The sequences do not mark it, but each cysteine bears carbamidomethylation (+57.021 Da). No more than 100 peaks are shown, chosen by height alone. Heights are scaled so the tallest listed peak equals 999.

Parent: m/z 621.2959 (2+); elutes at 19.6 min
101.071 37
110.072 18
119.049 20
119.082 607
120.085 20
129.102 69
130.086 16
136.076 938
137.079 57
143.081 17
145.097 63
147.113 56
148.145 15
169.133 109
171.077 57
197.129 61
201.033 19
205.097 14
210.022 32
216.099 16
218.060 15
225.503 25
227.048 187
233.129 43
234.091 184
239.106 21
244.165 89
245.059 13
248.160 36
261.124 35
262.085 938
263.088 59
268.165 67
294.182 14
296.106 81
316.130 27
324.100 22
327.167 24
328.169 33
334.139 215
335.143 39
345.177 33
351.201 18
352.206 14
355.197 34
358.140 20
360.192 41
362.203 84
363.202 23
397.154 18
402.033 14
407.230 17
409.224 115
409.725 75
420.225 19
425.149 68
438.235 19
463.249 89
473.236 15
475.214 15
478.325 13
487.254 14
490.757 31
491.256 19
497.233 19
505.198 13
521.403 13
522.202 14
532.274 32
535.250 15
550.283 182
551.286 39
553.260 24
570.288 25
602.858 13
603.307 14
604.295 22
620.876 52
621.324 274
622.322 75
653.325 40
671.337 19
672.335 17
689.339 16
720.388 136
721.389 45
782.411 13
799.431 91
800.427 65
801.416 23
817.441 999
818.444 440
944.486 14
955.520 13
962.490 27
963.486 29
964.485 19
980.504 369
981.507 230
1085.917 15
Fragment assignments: 147.113 = y1, 248.160 = y2, 362.203 = y3, 463.249 = y4, 550.283 = y5, 720.388 = y7, 817.441 = y8, 409.224 = y8 2+, 980.504 = y9, 490.757 = y9 2+, 262.085 = b2, 425.149 = b3, 522.202 = b4, 129.102 = y1-H2O, 130.086 = y1-NH3, 345.177 = y3-NH3, 532.274 = y5-H2O, 603.307 = y6-H2O, 604.295 = y6-NH3, 799.431 = y8-H2O, 962.490 = y9-H2O, 963.486 = y9-NH3, 234.091 = a2, 397.154 = a3, 169.133 = int. PV-CO, 197.129 = int. PV, 216.099 = int. TN, 233.129 = int. YP-CO, 261.124 = int. YP, 268.165 = int. PVA, 296.106 = int. CY-CO, 324.100 = int. CY, 355.197 = int. PVAS, 360.192 = int. YPV, 570.288 = int. PVASTN, 136.076 = imm. Y, 137.079 = imm. Y isotope, 263.088 = b2 isotope, 409.725 = y8 2+ isotope, 491.256 = y9 2+ isotope, 551.286 = y5 isotope, 721.389 = y7 isotope, 818.444 = y8 isotope, 964.485 = y9-NH3 isotope, 981.507 = y9 isotope
Best candidate: TCYPVASTNTK
Certainty: 0.99
Other candidates: none found
Modified residues: only the fixed ones; Calculated mass: 1240.5758 Da; Mass error: +1.2 ppm; Matched intensity: 70%; Backbone bonds with an ion: 8 of 10; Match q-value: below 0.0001; Residues the ladder does not order: T1-C2, V5-A6

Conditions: Conditions of this sample: organism: Arabidopsis thaliana; strain: Col-0; material: purified chloroplasts from rosette leaves; time: about 9 weeks after sowing; medium: potting mix, short day (10 h light); extract: PreOmics iST lysis, S-trap tryptic digest. enzyme=trypsin. The measurements used Q Exactive HF as the mass spectrometer and HCD for fragmentation.